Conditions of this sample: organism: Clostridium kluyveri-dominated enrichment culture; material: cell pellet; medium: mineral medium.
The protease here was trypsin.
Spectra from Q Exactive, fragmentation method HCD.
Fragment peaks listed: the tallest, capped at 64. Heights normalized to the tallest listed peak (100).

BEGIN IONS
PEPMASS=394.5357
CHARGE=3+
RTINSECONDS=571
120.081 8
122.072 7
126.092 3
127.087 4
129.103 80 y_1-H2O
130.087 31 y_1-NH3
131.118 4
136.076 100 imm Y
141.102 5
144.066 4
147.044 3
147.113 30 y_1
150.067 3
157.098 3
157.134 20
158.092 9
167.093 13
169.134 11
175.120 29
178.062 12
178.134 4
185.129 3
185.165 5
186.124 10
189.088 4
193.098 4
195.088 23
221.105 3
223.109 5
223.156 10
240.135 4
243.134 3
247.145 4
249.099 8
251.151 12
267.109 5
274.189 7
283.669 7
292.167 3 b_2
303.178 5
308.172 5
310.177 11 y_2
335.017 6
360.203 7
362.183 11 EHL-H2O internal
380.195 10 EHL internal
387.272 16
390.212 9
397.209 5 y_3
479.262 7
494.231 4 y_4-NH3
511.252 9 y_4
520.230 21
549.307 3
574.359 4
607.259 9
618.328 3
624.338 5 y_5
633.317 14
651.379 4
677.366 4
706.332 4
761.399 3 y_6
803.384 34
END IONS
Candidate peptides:
* YKEHLNSYK, probability 0.99
Molecular formula: C54H80N14O16
Mass error: -2.0 ppm
Explained intensity: 42%
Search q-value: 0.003
Residues whose order the peaks leave open: Y1-K2